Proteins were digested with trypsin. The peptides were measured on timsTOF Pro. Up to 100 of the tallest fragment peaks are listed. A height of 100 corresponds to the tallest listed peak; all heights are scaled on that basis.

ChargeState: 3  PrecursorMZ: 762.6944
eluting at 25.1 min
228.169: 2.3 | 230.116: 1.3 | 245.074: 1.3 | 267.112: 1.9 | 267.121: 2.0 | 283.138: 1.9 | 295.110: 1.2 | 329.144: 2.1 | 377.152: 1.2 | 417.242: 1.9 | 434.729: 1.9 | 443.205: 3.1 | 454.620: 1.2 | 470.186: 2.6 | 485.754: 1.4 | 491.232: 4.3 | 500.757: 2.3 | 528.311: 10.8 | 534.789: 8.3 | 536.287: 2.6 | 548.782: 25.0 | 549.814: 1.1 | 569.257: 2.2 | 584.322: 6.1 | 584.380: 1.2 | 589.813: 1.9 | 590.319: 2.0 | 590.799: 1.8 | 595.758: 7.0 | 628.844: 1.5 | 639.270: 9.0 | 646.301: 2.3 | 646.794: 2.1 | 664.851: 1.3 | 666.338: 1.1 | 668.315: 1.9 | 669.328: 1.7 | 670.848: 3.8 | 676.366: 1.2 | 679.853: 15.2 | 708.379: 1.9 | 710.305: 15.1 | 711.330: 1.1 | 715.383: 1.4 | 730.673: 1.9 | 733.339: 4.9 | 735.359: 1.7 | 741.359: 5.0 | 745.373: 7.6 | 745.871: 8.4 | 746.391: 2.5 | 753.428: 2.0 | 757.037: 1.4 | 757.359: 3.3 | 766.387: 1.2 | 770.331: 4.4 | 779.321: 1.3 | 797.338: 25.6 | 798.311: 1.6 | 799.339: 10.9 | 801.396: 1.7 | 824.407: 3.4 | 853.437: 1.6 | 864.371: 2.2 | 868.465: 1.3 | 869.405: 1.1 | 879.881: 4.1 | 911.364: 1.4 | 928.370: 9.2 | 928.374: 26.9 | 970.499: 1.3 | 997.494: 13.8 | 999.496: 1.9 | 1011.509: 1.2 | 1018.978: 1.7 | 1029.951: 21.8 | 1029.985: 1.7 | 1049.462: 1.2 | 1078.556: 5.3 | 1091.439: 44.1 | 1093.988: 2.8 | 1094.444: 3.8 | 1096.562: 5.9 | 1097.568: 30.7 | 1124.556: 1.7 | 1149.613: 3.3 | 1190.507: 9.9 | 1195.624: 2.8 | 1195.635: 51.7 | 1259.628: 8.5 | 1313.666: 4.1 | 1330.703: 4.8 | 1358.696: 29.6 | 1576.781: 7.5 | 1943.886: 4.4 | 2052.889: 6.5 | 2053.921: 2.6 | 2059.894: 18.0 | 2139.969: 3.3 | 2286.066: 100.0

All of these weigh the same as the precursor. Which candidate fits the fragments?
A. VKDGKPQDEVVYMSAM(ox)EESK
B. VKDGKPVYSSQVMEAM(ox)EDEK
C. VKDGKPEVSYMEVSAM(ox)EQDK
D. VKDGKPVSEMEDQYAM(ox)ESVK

Best fit: A

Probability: 99%
What each peak is:
m/z 228.169: b2
m/z 295.110: internal-YM
m/z 434.729: b8 2+
m/z 470.186: internal-PQDE
m/z 528.311: b5
m/z 548.782: b10 2+
m/z 569.257: internal-PQDEV
m/z 589.813: b11-NH3 2+
m/z 590.319: b11-NH3 2+ iso1
m/z 595.758: y10 2+
m/z 639.270: y5
m/z 646.301: y6-CH4SO
m/z 670.848: b12-H2O 2+
m/z 679.853: b12 2+
m/z 710.305: y6
m/z 733.339: y7-CH4SO
m/z 741.359: precursor-CH4SO 3+
m/z 745.373: b13 2+
m/z 745.871: b13 2+ iso1
m/z 753.428: b7
m/z 779.321: y7-H2O
m/z 797.338: y7
m/z 824.407: b15 2+
m/z 868.465: b8
m/z 879.881: y15 2+
m/z 911.364: y8-NH3
m/z 928.374: y8
m/z 997.494: b9
m/z 1029.951: y18 2+
m/z 1078.556: b10-H2O
m/z 1091.439: y9
m/z 1093.988: y19 2+
m/z 1096.562: b10
m/z 1190.507: y10
m/z 1195.635: b11
m/z 1330.703: a12
m/z 1358.696: b12
m/z 1576.781: b14
m/z 1943.886: y17
m/z 2052.889: b18
m/z 2139.969: b19
m/z 2286.066: precursor